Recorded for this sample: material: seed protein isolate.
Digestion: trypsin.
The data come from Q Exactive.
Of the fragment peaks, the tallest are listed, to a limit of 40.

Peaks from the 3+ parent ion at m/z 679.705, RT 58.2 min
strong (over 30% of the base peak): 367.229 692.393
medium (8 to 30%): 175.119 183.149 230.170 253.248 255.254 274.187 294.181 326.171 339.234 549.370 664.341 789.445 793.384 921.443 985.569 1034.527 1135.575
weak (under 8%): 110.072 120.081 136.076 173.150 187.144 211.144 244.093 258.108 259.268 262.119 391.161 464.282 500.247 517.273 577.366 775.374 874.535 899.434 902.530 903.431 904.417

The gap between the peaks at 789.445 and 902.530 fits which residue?
Here the gap is 113.085, a match for leucine or isoleucine (L/I) with its residue mass of 113.084.

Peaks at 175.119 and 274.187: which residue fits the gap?
The gap comes to 99.068. The residue that fits is valine (V), residue mass 99.068.

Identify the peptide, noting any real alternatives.
[+229.1629]-HPLDPLTIQEFNEVR
ID confidence: 0.99

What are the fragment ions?
692.393  b4
367.229  b1
230.170  tag ion
549.370  a3
921.443  y7
183.149  int(PL-CO)
175.119  y1
339.234  a1
274.187  y2
664.341  y5
789.445  b5
326.171  int(PLD)
793.384  y6
1135.575  y9
1034.527  y8
985.569  b7-H2O
577.366  b3
904.417  y7-NH3
120.081  F immonium
517.273  y4
211.144  int(PL)
110.072  H immonium
903.431  y7-H2O
874.535  a6
258.108  int(QE)
244.093  int(NE)
262.119  int(FN)
902.530  b6
391.161  int(EFN)
464.282  b2
500.247  y4-NH3
775.374  y6-H2O

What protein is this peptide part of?
Amine oxidase (KIW84_053182, A0A9D4WPS3, Pisum sativum), residues 79 to 93.

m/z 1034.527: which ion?
m/z 1034.527: y8, the last 8 residues (IQEFNEVR), charge 1+.